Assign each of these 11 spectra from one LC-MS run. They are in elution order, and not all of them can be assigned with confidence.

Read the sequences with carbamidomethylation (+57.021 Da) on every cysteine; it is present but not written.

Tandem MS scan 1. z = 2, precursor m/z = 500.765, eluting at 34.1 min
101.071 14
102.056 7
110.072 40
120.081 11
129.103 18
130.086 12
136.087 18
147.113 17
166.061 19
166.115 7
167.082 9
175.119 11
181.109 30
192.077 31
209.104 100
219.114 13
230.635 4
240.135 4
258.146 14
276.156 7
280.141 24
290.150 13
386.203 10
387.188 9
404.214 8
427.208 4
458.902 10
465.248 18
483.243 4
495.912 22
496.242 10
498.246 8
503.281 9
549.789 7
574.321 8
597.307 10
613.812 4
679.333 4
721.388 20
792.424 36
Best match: AHAFAVQQ[Deamidated]K (high)
From protein: Plectin (PLEC, Q15149) | Residues: 2190-2198
Ion assignments: 209.10 is b2; 110.07 is imm. H; 792.42 is y7; 181.11 is a2; 280.14 is b3; 721.39 is y6; 129.10 is y1-H2O; 465.25 is y8++; 147.11 is y1; 258.15 is y2-H2O; 101.07 is imm. Q; 290.15 is int AFA; 219.11 is int AF; 130.09 is y1-NH3; 120.08 is imm. F; 597.31 is b6; 386.20 is y3-H2O; 387.19 is y3-NH3; 503.28 is y4; 498.25 is b5; 404.21 is y3; 574.32 is y5; 276.16 is y2; 427.21 is b4

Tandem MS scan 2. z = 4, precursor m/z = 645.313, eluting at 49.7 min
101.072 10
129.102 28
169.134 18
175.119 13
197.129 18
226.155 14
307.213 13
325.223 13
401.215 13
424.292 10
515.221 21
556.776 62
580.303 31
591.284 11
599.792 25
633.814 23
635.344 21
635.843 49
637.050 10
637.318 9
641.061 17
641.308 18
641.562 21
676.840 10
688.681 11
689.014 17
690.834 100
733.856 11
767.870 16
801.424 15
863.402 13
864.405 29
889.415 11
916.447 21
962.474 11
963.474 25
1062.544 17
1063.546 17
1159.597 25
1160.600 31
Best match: GERGDVGIRGDPGNPGQDSQERGPK (fairly high)
From protein: Collagen alpha-3(VI) chain (COL6A3, P12111) | Residues: 2146-2170
Ion assignments: 690.83 is b14++; 556.78 is b11++; 129.10 is y1-H2O; 599.79 is y11++; 633.81 is b13++; 515.22 is b5; 641.56 is precursor-NH3++++ iso2; 916.45 is y8; 641.31 is precursor-NH3++++ iso1; 641.06 is precursor-NH3++++; 689.01 is y20+++ iso1; 767.87 is b16++; 801.42 is y7; 401.22 is y7++; 733.86 is y14++; 889.42 is b18++; 688.68 is y20+++; 591.28 is y11-NH3++; 101.07 is imm. Q
Likely also present: KPVVGQCTIER [z=2] - 175.12 is y1; 226.16 is b2; 325.22 is b3; 424.29 is b4; 863.40 is y7; 962.47 is y8

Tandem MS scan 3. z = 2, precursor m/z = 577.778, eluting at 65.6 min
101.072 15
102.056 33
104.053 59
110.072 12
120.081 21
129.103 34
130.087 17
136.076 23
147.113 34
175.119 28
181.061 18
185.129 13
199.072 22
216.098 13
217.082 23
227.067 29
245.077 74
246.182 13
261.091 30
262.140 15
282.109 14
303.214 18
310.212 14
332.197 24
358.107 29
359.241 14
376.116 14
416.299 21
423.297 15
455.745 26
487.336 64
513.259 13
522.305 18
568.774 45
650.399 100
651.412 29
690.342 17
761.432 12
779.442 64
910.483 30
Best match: EDMEYALRK (high)
From protein: Serine/arginine-rich splicing factor 9 (SRSF9, Q13242) | Residues: 156-164
Ion assignments: 650.40 is y5; 245.08 is b2; 779.44 is y6; 487.34 is y4; 104.05 is imm. M; 568.77 is precursor-H2O++; 147.11 is y1; 129.10 is y1-H2O; 102.06 is a1; 910.48 is y7; 261.09 is int ME; 358.11 is b3-H2O; 227.07 is b2-H2O; 455.75 is y7++; 136.08 is imm. Y; 217.08 is a2; 416.30 is y3; 303.21 is y2; 130.09 is y1-NH3; 376.12 is b3; 185.13 is int AL; 513.26 is y8++; 761.43 is y6-H2O

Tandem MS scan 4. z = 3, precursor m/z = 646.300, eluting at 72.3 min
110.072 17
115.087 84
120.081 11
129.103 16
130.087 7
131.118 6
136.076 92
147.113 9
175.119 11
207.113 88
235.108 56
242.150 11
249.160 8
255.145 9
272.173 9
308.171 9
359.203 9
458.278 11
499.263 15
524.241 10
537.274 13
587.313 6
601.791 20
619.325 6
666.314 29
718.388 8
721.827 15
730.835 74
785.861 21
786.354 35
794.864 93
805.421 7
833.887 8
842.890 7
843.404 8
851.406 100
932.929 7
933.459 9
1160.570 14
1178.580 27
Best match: AYLQEEERENSEVSPR with an M+1 precursor (fairly high)
From protein: Inositol 1,4,5-trisphosphate-gated calcium channel ITPR3 (ITPR3, Q14573) | Residues: 2032-2047
Ion assignments: 851.41 is y14++; 794.86 is y13++; 136.08 is imm. Y; 207.11 is a2; 730.84 is y12++; 235.11 is b2; 786.35 is y13-NH3++; 666.31 is y11++; 785.86 is y13-H2O++; 601.79 is y10++; 721.83 is y12-H2O++; 537.27 is y9++; 242.15 is int LQ; 458.28 is y4; 175.12 is y1; 272.17 is y2; 359.20 is y3; 255.15 is y2-NH3; 842.89 is y14-NH3++; 932.93 is y15++; 587.31 is y5

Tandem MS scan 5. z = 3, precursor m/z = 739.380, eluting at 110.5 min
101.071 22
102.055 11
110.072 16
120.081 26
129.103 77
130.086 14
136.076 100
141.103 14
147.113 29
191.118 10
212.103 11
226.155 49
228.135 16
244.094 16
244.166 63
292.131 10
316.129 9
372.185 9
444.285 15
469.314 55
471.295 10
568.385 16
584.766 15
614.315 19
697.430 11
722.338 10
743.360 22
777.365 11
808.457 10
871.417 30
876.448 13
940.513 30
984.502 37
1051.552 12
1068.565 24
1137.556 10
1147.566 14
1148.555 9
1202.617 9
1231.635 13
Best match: KNEELEQLYQDQEVPKPK with an M+1 precursor (fairly high)
From protein: Pyridoxine-5'-phosphate oxidase (PNPO, Q9NVS9) | Residues: 187-204
Ion assignments: 136.08 is imm. Y; 129.10 is y1-H2O; 244.17 is y2; 469.31 is y4; 226.16 is y2-H2O; 984.50 is b8; 871.42 is b7; 940.51 is y8; 147.11 is y1; 1068.57 is y9; 743.36 is b6; 101.07 is imm. Q; 614.32 is b5; 568.39 is y5; 244.09 is int NE; 130.09 is y1-NH3; 1147.57 is b9; 1231.64 is y10; 1051.55 is y9-NH3; 697.43 is y6; 102.06 is imm. E; 292.13 is int YQ; 808.46 is y7-NH3; 372.19 is b3

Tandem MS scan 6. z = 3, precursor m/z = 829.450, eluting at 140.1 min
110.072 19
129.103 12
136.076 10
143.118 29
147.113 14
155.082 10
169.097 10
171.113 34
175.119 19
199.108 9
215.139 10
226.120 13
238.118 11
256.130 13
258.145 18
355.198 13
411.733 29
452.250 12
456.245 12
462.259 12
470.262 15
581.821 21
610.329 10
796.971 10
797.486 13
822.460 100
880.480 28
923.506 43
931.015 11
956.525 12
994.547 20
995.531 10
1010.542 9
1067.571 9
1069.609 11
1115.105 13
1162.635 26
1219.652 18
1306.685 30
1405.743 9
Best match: AVSPGTLTPTGVVSGPAATPTAQHLR (high)
From protein: Transcriptional coactivator YAP1 (YAP1, P46937) | Residues: 136-161
Ion assignments: 822.46 is y7; 923.51 is y8; 171.11 is b2; 1306.69 is y13; 143.12 is a2; 411.73 is y7++; 880.48 is y18++; 1162.64 is y11; 581.82 is y11++; 994.55 is y9; 110.07 is imm. H; 175.12 is y1; 1219.65 is y12; 258.15 is b3; 470.26 is int PGTLT; 256.13 is int PGT; 1115.11 is y23++; 355.20 is b4; 226.12 is int GPA; 462.26 is y8++; 238.12 is int PGT-H2O; 155.08 is int PG; 169.10 is int PA; 215.14 is int TL; 610.33 is y12++; 199.11 is int TP; 1405.74 is y14

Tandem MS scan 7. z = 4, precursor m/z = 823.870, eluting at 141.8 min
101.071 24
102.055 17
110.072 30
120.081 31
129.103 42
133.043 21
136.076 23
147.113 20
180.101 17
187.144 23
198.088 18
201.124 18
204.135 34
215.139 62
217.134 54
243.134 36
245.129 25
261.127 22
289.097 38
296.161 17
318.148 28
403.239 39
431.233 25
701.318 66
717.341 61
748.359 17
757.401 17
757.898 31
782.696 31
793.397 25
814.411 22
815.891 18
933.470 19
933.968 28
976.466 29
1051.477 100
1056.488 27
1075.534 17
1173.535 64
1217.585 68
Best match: EIACGAQSEPFPCMTPRPEGLHYQESDGK with an M+1 precursor (low)
Ion assignments: 1051.48 is y18++; 701.32 is y18+++; 1173.54 is y20++; 215.14 is a2; 217.13 is int PF-CO; 129.10 is y1-H2O; 289.10 is int ACG; 243.13 is b2; 204.14 is y2; 782.70 is y20+++; 120.08 is imm. F; 110.07 is imm. H; 245.13 is int PF; 101.07 is imm. Q; 136.08 is imm. Y; 133.04 is imm. C(cam); 147.11 is y1; 102.06 is a1; 296.16 is b3-H2O

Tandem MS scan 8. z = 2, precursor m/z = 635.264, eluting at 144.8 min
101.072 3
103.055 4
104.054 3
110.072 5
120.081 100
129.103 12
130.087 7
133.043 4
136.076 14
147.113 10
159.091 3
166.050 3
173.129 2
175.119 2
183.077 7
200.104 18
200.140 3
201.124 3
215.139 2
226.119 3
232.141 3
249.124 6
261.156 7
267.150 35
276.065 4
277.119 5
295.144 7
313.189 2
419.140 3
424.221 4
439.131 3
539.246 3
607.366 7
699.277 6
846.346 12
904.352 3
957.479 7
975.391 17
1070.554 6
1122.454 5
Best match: FFEFCDYNK (high)
From protein: Fascin (FSCN1, Q16658) | Residues: 452-460
Ion assignments: 120.08 is imm. F; 267.15 is a2; 975.39 is y7; 136.08 is imm. Y; 129.10 is y1-H2O; 846.35 is y6; 147.11 is y1; 295.14 is b2; 261.16 is y2; 130.09 is y1-NH3; 249.12 is int FE-CO; 699.28 is y5; 277.12 is int FE; 1122.45 is y8; 276.07 is int CD; 424.22 is y3; 133.04 is imm. C(cam); 539.25 is y4; 439.13 is int CDY

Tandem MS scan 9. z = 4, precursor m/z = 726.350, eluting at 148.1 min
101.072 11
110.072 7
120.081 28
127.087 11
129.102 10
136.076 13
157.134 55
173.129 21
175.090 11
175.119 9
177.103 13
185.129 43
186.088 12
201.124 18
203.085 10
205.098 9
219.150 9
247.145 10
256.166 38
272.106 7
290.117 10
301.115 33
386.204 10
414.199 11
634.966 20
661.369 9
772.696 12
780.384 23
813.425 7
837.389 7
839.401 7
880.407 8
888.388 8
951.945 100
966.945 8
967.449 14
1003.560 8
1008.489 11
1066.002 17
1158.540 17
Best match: AIAMSLGQDIPMDQRAESPEEVACRK (fairly high)
From protein: E3 ubiquitin-protein ligase HUWE1 (HUWE1, Q7Z6Z7) | Residues: 1378-1403
Ion assignments: 951.95 is y16++; 157.13 is a2; 185.13 is b2; 256.17 is b3; 301.12 is int GQD; 780.38 is y13++; 173.13 is int SL-CO; 634.97 is y16+++; 201.12 is int SL; 1066.00 is y18++; 1158.54 is y20++; 772.70 is y20+++; 186.09 is int GQ; 1008.49 is y17++; 414.20 is int LGQD; 175.09 is int AM-CO; 101.07 is imm. Q; 290.12 is int AMS; 203.09 is int AM; 129.10 is y1-H2O; 386.20 is int SLGQ; 272.11 is int AMS-H2O; 839.40 is y22+++

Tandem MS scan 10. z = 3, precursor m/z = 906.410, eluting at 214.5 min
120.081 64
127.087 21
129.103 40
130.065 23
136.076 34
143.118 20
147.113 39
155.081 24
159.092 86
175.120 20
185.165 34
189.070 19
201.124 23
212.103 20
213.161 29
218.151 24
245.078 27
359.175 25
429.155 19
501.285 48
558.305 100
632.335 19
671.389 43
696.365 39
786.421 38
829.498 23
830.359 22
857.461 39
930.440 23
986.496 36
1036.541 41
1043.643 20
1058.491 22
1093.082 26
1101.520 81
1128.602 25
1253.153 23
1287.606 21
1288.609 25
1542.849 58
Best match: MGIGLGSENAAGPCNWDEADIGPWAK with an M+1 precursor (medium) / MGIGLGSENAAGPCN[Deamidated]WDEADIGPWAK (very low)
A deamidated peptide is hard to tell from a heavier isotope of the unmodified one.
From protein: Melanoma-associated antigen D2 (MAGED2, Q9UNF1) | Residues: 503-528
Ion assignments (top candidate): 558.31 is y5; 159.09 is imm. W; 1101.52 is y10; 501.29 is y4; 671.39 is y6; 129.10 is y1-H2O; 147.11 is y1; 857.46 is y8; 786.42 is y7; 986.50 is y9; 245.08 is int DE; 359.18 is b4; 1288.61 is y11 iso1; 218.15 is y2; 155.08 is int GP; 201.12 is y2-NH3; 930.44 is b10; 1058.49 is b12; 127.09 is int GP-CO; 1287.61 is y11; 189.07 is b2; 429.16 is int GPCN

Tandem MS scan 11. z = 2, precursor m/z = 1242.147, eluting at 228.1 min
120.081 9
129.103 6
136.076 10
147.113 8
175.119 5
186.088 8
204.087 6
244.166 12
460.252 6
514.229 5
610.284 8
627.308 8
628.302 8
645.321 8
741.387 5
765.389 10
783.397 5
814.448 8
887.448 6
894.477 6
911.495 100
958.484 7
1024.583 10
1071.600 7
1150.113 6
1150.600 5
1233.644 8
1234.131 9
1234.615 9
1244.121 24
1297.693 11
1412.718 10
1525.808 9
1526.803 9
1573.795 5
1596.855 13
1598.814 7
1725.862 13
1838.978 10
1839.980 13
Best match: NASGTTLLEALDCILPPTRPTDK (high)
Ion assignments: 911.50 is y8; 1596.86 is y14; 1839.98 is y16 iso1; 1297.69 is y11; 1024.58 is y9; 1412.72 is y12; 1838.98 is y16; 1526.80 is y13 iso1; 1525.81 is y13; 627.31 is b7-H2O; 814.45 is y7; 628.30 is b7-NH3; 645.32 is b7; 1233.64 is precursor-NH3++; 147.11 is y1; 186.09 is b2; 958.48 is b10; 887.45 is b9; 894.48 is y8-NH3; 129.10 is y1-H2O; 514.23 is b6-H2O; 741.39 is b8-NH3

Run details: organism=Homo sapiens. The spectra were recorded with HCD fragmentation.